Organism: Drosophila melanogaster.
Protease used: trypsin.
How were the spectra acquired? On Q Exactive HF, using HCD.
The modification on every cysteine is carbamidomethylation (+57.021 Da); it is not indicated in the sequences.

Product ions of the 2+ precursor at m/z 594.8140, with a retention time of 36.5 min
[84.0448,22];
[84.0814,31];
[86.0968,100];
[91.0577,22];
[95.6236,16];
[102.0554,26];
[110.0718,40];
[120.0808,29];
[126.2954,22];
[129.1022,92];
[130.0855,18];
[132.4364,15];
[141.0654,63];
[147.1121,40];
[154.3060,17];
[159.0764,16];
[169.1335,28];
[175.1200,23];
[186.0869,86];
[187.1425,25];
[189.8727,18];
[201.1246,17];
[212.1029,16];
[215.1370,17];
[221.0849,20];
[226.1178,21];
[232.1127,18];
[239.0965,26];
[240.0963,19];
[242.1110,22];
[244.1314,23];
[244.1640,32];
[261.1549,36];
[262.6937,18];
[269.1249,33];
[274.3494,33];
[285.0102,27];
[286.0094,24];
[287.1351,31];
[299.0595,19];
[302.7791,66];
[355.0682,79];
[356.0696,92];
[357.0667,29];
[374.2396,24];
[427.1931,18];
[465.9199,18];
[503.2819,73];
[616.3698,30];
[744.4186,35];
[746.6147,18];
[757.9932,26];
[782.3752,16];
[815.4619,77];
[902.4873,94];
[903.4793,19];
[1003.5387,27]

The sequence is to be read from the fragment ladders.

The precursor ion at m/z 594.8140 carries charge 2+, so its neutral mass is 1187.613 Da.

The y series goes from the C-terminus, and its starting value is water plus a proton (19.018):
y1 147.1121: +128.0943 = K
y2 261.1549: +114.0428 = N
y3 374.2396: +113.0847 = L/I
y4 503.2819: +129.0423 = E
y5 616.3698: +113.0879 = L/I
y6 744.4186: +128.0488 = Q
y7 815.4619: +71.0433 = A
y8 902.4873: +87.0254 = S
y9 1003.5387: +101.0514 = T
Subtract the last y ion from the whole peptide (MH+): 185.08 = a gap that fits A + N, or G + Q (order open)

b series from the N-terminal end, starting value H+ (1.007):
b? 186.0869: +185.0796 = a gap that fits A + N, or G + Q (order open)
b? 287.1351: +101.0482 = T

What the steps support is [185.0796 Da]TSAQLELNK; they leave the rest open. Mass does not tell L from I, so L stands for either.

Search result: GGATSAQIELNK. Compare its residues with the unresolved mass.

Gap 185.0796 -> GGA (185.080)
The peptide's calculated mass is 1187.615 Da.

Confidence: 99%
Marked peaks:
86.0968 → immonium L/I
902.4873 → y8
129.1022 → y1-H2O
186.0869 → b3
815.4619 → y7
503.2819 → y4
147.1121 → y1
261.1549 → y2
744.4186 → y6
269.1249 → b4-H2O
84.0814 → immonium K-NH3
287.1351 → b4
616.3698 → y5
1003.5387 → y9
102.0554 → immonium E
374.2396 → y3
244.1314 → y2-NH3
84.0448 → immonium E-H2O
427.1931 → b6-H2O
130.0855 → y1-NH3